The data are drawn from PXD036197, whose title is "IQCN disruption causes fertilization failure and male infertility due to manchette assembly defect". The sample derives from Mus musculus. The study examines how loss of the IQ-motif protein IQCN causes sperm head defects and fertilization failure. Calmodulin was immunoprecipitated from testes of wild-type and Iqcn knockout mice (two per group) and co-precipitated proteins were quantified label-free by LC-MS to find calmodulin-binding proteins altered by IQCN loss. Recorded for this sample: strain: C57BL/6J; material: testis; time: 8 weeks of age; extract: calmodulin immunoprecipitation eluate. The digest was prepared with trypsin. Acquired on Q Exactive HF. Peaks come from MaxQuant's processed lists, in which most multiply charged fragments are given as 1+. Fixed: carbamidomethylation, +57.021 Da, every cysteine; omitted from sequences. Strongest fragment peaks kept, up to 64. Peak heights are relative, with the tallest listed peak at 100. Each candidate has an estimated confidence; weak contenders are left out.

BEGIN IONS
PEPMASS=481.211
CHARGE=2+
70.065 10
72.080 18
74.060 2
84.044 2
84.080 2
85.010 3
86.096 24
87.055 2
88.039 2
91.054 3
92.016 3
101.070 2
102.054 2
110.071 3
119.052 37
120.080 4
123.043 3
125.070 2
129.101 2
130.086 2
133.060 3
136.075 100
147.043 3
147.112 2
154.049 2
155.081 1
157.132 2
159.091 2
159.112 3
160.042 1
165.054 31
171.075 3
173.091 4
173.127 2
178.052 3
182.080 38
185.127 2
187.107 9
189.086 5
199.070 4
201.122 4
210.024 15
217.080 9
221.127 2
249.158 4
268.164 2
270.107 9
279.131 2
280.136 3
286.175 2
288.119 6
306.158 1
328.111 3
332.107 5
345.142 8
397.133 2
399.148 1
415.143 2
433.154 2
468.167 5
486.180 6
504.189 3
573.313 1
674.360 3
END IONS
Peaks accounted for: 182.080 (y1+ +Y), 345.142 (y2+ +Y), 217.080 (b2+ +SE), 332.107 (b3+ +D), 433.154 (b4+ +T), 504.189 (b5+ +A), 199.070 (b2-H2O+), 415.143 (b4-H2O+), 486.180 (b5-H2O+), 189.086 (a2+), 155.081 (internal-TA-H2O), 157.132 (internal-AI-CO), 173.091 (internal-TA), 185.127 (internal-AI), 268.164 (internal-TAI-H2O), 270.107 (internal-DTA-H2O), 286.175 (internal-TAI), 288.119 (internal-DTA), 74.060 (T immonium), 84.044 (E-H2O immonium), 86.096 (L/I immonium), 88.039 (D immonium), 102.054 (E immonium), 136.075 (Y immonium)
ID: SEDTAIYY
Confidence in the match: 70%
Next best: SEDTALYY (confidence 25%)
Mass alone cannot separate the I and L versions.
Neutral mass: 960.407 Da